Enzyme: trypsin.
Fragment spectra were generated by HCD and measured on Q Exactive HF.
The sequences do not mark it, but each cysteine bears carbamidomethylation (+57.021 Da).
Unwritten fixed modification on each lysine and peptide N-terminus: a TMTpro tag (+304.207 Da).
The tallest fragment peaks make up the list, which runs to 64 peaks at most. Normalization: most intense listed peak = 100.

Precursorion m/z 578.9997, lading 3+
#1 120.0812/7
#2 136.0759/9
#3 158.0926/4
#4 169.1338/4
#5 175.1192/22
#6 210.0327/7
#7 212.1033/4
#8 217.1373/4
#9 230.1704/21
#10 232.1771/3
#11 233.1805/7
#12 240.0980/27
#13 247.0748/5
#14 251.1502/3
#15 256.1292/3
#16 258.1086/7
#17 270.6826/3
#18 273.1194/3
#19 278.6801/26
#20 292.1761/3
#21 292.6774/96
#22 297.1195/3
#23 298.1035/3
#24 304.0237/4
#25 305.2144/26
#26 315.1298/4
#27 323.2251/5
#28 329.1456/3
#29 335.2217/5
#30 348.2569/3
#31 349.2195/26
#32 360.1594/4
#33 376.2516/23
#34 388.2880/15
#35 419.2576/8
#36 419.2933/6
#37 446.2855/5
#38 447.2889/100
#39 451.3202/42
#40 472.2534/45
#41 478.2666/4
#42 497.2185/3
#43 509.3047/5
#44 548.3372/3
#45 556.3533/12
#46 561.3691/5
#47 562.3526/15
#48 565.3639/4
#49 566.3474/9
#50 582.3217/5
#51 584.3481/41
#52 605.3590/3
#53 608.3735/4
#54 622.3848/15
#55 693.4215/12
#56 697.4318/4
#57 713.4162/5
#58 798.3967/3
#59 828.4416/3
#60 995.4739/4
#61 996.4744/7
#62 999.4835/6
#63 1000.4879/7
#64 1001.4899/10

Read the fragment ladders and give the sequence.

Neutral precursor mass: 1733.977 Da, from m/z 578.9997 at charge 3+.

y ions in order from the C-terminus, measured from water plus a proton (19.018):
y1 451.3202: +432.3024 = K(+304.21)
y2 565.3639: +114.0437 = N
y3 622.3848: +57.0209 = G
y4 693.4215: +71.0367 = A
From the last y ion to the intact peptide (MH+): 1041.56 = residues left unassigned

b fragments, read from the N-terminus, starting with one proton (1.007):
b1 376.2516: +375.2443 = A with the terminal +304.21
b2 447.2889: +71.0373 = A
b3 584.3481: +137.0592 = H
b4 697.4318: +113.0837 = L/I

Across the two ladders, b 697.4318 to the complement of y 693.4215: 345.14 = residues left unassigned

Reading, N- to C-terminus: AAHL(345.14 Da)AGNK (unresolved stretches are given as masses). Each L may be isoleucine.

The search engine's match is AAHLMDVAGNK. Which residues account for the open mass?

MDV accounts for the 345.14 gap (calc. 345.136).
The peptide's calculated mass is 1733.974 Da.

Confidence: very high
Fragment ions: 247.0748 -> int. MD | 251.1502 -> int. HL | 292.6774 -> b3++ | 305.2144 -> tag ion | 348.2569 -> a1 | 349.2195 -> b4++ | 360.1594 -> int. LMD | 376.2516 -> b1 | 419.2933 -> a2 | 447.2889 -> b2 | 451.3202 -> y1 | 472.2534 -> b6++ | 497.2185 -> int. HLMD | 548.3372 -> y2-NH3 | 556.3533 -> a3 | 565.3639 -> y2 | 584.3481 -> b3 | 605.3590 -> y3-NH3 | 622.3848 -> y3 | 693.4215 -> y4 | 697.4318 -> b4